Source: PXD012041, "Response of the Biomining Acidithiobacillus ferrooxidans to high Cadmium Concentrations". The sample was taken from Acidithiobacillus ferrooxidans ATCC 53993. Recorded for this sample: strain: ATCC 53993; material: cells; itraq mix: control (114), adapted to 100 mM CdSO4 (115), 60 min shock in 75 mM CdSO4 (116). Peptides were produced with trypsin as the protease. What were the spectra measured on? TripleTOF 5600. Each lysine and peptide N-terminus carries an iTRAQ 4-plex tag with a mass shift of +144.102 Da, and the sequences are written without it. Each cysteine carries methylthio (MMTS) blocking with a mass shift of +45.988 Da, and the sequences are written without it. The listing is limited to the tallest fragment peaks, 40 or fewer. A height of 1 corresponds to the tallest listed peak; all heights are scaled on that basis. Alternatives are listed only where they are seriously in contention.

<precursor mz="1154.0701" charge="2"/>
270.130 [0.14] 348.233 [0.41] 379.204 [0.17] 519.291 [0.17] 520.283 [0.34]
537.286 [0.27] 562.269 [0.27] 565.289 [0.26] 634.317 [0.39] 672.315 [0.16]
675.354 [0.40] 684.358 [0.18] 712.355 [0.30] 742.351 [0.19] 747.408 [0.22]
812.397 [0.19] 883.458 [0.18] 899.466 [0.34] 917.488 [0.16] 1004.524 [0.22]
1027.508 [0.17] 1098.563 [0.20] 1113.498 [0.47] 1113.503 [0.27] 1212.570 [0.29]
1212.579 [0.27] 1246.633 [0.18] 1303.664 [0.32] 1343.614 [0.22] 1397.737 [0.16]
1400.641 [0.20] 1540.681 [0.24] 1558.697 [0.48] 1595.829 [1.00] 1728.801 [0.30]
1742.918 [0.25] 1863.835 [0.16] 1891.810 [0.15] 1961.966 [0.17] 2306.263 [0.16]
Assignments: 379.204 -> b2, 537.286 -> a3, 565.289 -> b3, 684.358 -> a4, 712.355 -> b4, 899.466 -> y9, 1098.563 -> y11, 1397.737 -> y13, 1595.829 -> y15, 1742.918 -> y16
Best match: SFWFPTWLAQPAAMIPGSR
P(correct): 0.90
Molecular formula: C108[13C]3H159N26[15N]O25S